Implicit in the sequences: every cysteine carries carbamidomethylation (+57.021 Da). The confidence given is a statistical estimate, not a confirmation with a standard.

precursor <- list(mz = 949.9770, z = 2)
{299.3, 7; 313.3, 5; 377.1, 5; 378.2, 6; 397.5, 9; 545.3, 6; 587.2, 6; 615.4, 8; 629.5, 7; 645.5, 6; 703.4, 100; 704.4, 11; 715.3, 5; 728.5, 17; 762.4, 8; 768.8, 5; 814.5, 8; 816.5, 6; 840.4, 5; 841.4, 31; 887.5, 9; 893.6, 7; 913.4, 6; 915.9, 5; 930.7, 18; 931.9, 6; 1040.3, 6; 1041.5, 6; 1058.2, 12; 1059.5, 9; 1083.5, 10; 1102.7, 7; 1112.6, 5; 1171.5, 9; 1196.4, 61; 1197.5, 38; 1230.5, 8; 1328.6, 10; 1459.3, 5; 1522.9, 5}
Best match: (-17.03)-QMADWLIQNIPQTTEK
Match probability: 0.90
Mass error: +7.9 ppm
Share of listed intensity explained: 67%
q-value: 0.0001
Source protein: Protein YciE (yciE, P21363)
Residues: 139-154
Species: Escherichia coli
Observed mass: 1897.939 Da
Residues the ladder does not order: Q1-W5, P11-T13, T14-K16
Assigned peaks: 703.4 = y6, 1196.4 = b10, 1197.5 = b10 M+1, 841.4 = b7, 930.7 = y8, 728.5 = b6, 704.4 = y6 M+1, 1083.5 = b9, 1171.5 = y10, 615.4 = b5, 816.5 = y7, 587.2 = a5, 1041.5 = y9-NH3, 913.4 = y8-NH3, 377.1 = y3, 1522.9 = b13

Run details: The sample under study is from Escherichia coli. Conditions of this sample: material: cells. Enzyme: trypsin. Instrument: LTQ Orbitrap Elite; fragmentation: CID. The fragment scans are low resolution (about ±0.5 m/z).